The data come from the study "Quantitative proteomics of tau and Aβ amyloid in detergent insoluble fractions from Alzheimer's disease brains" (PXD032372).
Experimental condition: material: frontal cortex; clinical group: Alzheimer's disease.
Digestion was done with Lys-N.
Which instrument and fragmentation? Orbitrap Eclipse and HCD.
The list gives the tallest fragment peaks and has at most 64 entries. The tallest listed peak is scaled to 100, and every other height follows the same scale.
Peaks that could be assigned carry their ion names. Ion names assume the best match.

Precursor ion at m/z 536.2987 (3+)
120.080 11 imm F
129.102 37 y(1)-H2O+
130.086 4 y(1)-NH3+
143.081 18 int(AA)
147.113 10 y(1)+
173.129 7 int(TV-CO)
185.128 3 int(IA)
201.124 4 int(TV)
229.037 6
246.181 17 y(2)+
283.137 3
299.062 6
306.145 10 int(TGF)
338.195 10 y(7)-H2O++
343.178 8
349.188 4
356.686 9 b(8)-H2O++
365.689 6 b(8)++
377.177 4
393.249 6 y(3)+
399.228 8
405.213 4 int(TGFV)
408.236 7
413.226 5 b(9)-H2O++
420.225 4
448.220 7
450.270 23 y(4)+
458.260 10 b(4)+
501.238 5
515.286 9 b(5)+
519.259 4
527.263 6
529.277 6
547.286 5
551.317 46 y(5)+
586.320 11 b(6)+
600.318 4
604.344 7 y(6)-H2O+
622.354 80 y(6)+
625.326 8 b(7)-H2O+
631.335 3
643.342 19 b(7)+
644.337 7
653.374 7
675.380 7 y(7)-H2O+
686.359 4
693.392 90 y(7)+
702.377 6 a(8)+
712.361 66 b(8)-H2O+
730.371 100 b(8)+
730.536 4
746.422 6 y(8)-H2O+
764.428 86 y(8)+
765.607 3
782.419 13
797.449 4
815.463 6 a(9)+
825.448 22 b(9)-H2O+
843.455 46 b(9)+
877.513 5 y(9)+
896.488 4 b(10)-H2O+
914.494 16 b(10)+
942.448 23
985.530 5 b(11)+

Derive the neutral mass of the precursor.
First m/z − 1.00728, then × 3: 1605.874 Da.

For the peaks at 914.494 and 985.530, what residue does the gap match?
Observed difference: 71.036. Matching residue: alanine (A). Residue mass: 71.037.

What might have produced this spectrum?
KTVEGAGSIAAATGFVK
Est. probability: 0.99
Next best: none

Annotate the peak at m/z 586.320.
m/z 586.320 is labelled b(6)+, which refers to the first 6 residues (KTVEGA), charge 1+.